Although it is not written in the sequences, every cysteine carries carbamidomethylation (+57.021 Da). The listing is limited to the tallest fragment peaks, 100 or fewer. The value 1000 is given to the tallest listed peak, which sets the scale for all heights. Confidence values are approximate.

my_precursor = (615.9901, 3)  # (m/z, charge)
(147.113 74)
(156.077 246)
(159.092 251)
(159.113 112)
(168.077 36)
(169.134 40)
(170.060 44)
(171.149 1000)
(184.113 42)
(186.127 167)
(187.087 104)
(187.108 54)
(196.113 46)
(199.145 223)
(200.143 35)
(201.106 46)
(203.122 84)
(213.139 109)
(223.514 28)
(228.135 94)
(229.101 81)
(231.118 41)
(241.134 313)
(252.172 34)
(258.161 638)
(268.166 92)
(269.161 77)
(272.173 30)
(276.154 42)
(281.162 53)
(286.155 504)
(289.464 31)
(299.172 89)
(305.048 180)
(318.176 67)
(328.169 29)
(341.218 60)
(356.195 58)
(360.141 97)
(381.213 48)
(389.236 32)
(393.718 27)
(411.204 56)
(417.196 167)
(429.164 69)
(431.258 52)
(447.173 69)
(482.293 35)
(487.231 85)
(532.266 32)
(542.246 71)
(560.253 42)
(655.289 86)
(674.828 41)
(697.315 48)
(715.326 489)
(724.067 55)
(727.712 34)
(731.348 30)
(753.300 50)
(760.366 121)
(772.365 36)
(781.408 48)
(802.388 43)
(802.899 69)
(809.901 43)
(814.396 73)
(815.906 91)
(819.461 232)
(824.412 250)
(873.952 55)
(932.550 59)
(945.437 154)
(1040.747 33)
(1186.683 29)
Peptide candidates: {"VVSVLTVLHQDWLNGK with a calcium ion in place of two protons (+37.947 Da) (unlocalised)": "40%"}
Precursor neutral mass: 1844.948 Da
Annotation: y1 147.113; imm. W 159.092; a2 171.149; y2-NH3 187.108; b2 199.145; b3-H2O 268.166; y3 318.176; y4 431.258; y11++ 674.828; y12++ 731.348; y6-NH3 753.300; y14-NH3++ 815.906; y14++ 824.412; y15++ 873.952

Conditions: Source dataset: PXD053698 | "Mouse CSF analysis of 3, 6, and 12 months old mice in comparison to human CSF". The study covers Homo sapiens and Mus musculus. Protein digestion was performed with trypsin. Acquisition: HCD on Q Exactive.